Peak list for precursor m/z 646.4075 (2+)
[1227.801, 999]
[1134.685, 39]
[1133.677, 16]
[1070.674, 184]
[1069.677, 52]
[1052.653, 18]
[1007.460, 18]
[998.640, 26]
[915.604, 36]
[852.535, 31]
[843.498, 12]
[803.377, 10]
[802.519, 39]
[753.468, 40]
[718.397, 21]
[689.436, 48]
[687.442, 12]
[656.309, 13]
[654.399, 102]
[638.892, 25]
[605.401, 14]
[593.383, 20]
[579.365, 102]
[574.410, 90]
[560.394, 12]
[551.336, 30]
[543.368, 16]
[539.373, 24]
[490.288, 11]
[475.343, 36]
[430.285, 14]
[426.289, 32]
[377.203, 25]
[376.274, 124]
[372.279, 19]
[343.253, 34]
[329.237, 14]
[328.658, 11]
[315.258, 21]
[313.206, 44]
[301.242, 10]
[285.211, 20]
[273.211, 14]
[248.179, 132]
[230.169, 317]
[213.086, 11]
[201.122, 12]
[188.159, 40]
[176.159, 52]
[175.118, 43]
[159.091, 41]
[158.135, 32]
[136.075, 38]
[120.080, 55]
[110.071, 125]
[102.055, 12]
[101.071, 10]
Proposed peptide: (tmt)-M(ox)LLDVVK(tmt)
Chance of being right: 90%
Alternatives: n/a
Formula: C53[13C]8H108N10[15N]2O15S
Calculated monoisotopic mass: 1290.7987 Da
Mass error: +1.4 ppm
Intensity explained: 29%
Organism: Nematostella vectensis
Order not shown by the fragments: none
Interpreted peaks:
376.274: y1
475.343: y2
574.410: y3
689.436: y4
802.519: y5
915.604: y6
377.203: b1
490.288: b2
718.397: b4
426.289: b2-CH4SO
539.373: b3-CH4SO
654.399: b4-CH4SO
753.468: b5-CH4SO
852.535: b6-CH4SO
230.169: intact tag

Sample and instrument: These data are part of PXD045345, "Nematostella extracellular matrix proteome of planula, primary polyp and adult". The specimen is from Nematostella vectensis. The sample: material: decellularized mesoglea (extracellular matrix). Digestion protease: trypsin. The instrument in this experiment was Q Exactive.